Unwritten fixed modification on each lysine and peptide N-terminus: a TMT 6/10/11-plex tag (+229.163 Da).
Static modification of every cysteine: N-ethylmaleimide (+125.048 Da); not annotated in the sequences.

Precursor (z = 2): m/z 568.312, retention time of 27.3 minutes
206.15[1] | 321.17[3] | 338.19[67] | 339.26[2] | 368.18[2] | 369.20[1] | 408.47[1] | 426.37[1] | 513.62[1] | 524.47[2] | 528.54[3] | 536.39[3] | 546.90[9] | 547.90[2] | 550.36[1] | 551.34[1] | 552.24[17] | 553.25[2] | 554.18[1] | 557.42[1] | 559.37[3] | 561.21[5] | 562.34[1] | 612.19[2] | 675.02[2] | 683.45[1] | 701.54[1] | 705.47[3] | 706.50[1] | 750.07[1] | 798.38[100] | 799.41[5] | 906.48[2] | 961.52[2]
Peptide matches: {"PVWADYR": 0.95}
Modified residues: only the fixed ones | Calculated mass: 1134.6025 Da | Explained intensity: 71% | Cleavages seen: 1 of 6 | Protein: Small ribosomal subunit protein mS40 (Mrps18b, Q99N84) | Residues: 70-76 | Organism: Mus musculus | Neutral mass: 1134.609 Da
Fragment annotation: y2 +YR at 338.19; b5 at 798.38; y2-NH3 at 321.17; precursor-H2O(2+) at 559.37; b5+i at 799.41

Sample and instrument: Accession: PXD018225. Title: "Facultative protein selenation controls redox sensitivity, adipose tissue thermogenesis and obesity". This sample is of Mus musculus origin. Digestion of the proteins employed trypsin. Spectra were recorded on LTQ Orbitrap Velos using CID fragmentation. Fragment masses are of low resolution, good to about 0.5 m/z.